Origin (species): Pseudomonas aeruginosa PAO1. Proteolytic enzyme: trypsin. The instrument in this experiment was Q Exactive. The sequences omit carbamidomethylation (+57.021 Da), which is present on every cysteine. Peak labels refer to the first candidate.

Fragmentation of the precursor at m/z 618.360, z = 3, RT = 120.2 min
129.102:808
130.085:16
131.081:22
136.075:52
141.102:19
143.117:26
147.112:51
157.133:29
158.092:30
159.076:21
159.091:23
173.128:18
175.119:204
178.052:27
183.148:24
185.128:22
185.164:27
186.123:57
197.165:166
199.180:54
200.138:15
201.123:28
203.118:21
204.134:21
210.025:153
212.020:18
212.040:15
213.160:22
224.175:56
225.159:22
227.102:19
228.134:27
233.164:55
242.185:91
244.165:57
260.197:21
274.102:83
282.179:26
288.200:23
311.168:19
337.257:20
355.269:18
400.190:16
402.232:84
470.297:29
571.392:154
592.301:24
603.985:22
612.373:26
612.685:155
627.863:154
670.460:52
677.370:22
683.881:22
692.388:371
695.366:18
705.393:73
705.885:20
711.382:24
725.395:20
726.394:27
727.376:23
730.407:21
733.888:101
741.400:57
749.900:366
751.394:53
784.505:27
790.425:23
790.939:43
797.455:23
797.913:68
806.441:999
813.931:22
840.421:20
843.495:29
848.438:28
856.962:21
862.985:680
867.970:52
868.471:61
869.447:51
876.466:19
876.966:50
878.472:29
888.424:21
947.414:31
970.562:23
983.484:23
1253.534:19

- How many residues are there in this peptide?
  Residue count: 17.

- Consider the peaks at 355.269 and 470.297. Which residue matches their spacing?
  The gap amounts to 115.028; the matching residue is aspartate (D) at residue mass 115.027.

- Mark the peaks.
  175.12 y1+ +R; 288.20 y2+ +L; 571.39 y5+ +GIL; 670.46 y6+ +V; 784.51 y7+ +N; 970.56 y9+ +GE; 627.86 y12++ +GRA; 692.39 y13++ +E; 749.90 y14++ +D; 806.44 y15++ +L; 862.99 y16++ +L; 242.19 b2+ +KL; 355.27 b3+ +L; 470.30 b4+ +D; 592.30 b11++; 158.09 y1-NH3+; 683.88 y13-NH3++; 224.18 b2-H2O+; 225.16 b2-NH3+; 337.26 b3-H2O+; 612.69 precursor-NH3+++

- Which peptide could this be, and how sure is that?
  KLLDEGRAGENVGILLR (prob. 99%)

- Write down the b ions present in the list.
  b2, b3, b4 and b11.